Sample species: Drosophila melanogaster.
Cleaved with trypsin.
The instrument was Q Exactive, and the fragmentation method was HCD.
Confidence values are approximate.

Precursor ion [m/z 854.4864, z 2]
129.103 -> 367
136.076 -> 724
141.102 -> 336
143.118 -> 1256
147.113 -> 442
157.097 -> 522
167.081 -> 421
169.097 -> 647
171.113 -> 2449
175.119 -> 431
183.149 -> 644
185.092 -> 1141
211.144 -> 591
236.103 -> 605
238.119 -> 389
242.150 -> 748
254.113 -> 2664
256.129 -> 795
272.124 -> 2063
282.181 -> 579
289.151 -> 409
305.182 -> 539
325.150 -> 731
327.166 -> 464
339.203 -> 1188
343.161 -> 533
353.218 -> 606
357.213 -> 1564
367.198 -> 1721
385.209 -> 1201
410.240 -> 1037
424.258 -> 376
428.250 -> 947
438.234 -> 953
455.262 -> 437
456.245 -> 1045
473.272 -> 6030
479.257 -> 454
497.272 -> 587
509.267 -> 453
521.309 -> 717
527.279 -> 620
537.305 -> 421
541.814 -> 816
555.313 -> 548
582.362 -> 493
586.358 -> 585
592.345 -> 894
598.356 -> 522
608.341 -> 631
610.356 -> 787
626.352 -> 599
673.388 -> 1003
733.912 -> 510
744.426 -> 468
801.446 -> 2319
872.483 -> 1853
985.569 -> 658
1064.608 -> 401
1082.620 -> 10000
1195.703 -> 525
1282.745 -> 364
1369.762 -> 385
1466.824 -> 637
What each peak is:
1082.620	y12+
473.272	y5+
254.113	int(PSS-H2O)
171.113	b2+
801.446	y9+
272.124	int(PSS)
872.483	y10+
143.118	a2+
385.209	int(PSSL)
339.203	b4+
185.092	int(PS)
456.245	y5-NH3+
410.240	int(PLAGA)
673.388	y7+
541.814	y12++
256.129	int(APS)
242.150	b3+
985.569	y11+
169.097	int(AP)
183.149	int(LP-CO)
1466.824	y16+
608.341	b7-H2O+
626.352	b7+
211.144	int(LP)
497.272	int(PLAGAS)
586.358	y6+
282.181	int(PLA)
305.182	y3+
343.161	int(APSS)
1195.703	y13+
598.356	y13++
157.097	int(PS-CO)
733.912	y16++
744.426	y8+
327.166	int(PASA)
147.113	y1+
455.262	y5-H2O+
167.081	int(PS-H2O)
1064.608	y12-H2O+
238.119	int(APS-H2O)
1369.762	y15+
129.103	y1-H2O+
1282.745	y14+
141.102	int(AP-CO)
First choice: AVAPSSLPLAGASLPASAK
Probability: 0.99
Modifications: none
Elemental formula: C76H130N20O24
Calculated monoisotopic mass: 1706.9567 Da
Matched intensity: 78%
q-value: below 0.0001
Order not shown by the fragments: A1-V2, P15-A16, S17-A18